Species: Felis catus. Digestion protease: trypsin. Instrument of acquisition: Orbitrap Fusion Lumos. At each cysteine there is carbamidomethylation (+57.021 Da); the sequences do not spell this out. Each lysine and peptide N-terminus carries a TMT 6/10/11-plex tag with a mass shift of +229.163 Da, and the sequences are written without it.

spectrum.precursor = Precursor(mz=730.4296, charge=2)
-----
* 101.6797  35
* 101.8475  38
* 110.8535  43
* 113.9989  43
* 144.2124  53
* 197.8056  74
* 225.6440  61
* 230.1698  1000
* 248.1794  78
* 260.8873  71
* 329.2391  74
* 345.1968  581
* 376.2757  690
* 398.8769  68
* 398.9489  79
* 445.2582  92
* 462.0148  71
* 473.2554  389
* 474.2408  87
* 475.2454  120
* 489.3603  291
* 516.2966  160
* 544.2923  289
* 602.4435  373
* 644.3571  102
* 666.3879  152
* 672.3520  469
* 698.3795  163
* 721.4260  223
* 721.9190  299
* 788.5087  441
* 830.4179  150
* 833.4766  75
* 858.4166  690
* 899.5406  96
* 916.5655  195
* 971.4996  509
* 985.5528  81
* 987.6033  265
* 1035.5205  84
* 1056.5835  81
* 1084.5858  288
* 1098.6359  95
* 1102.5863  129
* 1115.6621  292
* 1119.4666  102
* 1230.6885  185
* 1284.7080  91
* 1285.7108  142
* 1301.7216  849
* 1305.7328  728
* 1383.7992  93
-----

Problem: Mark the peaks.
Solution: 376.2757 y1 +K | 489.3603 y2 +L | 916.5655 y6 | 987.6033 y7 +A | 473.2554 b2 +NE | 544.2923 b3 +A | 971.4996 b7 | 1084.5858 b8 +L | 899.5406 y6-17 | 1098.6359 y8-18 | 445.2582 a2 | 516.2966 a3 | 1056.5835 a8 | 721.4260 parent-18^2+ | 721.9190 parent-17^2+ | 230.1698 cleaved tag

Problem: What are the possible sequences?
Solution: NEANVDVLK
Probability: 90%
Next best: none close